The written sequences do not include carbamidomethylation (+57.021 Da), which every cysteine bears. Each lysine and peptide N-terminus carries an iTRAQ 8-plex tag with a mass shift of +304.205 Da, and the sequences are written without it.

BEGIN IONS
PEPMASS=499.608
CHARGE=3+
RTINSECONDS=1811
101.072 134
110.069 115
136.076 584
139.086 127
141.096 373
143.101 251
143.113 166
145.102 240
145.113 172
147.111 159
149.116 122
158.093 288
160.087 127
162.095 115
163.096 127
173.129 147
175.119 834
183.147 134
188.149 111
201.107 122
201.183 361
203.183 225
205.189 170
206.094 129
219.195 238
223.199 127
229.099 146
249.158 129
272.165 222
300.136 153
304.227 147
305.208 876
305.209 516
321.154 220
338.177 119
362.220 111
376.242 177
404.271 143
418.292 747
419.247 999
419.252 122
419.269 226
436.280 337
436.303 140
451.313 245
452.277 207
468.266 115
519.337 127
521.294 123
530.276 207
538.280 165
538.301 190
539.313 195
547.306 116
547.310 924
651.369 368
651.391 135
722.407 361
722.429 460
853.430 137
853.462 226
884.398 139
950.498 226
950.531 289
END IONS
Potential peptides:
  NQPMALSLYR, 0.99
Molecular formula: C59[13C]7H109N18[15N]O18S; Monoisotopic mass: 1495.8124 Da; Backbone bonds with an ion: 8 of 9; Source protein: Vacuolar protein sorting-associated protein 16 homolog (VPS16, A0ABI8A607); Residues: 595-604; Taxon: Felis catus; Measured neutral mass: 1495.802 Da
Peak assignments: y_1 175.119 | y_2 338.177 | y_4 538.301 | y_5 651.391 | y_6 722.429 | y_7 853.462 | y_8 950.498 | b_1 419.252 | b_2 547.310 | y_1-NH3 158.093 | y_2-NH3 321.154 | int PMA 300.136 | immonium Q 101.072 | immonium Y 136.076

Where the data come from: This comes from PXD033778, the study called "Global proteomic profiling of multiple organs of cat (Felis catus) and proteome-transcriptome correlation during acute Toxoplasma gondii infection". Source species: Felis catus. Tissue lysed in urea/thiourea, trypsin digestion, 8-plex iTRAQ labelling, SCX into 20 fractions, nanoLC on C18, TripleTOF 5600 data-dependent acquisition. The peptides result from digestion with trypsin. Instrument for these spectra: TripleTOF 5600.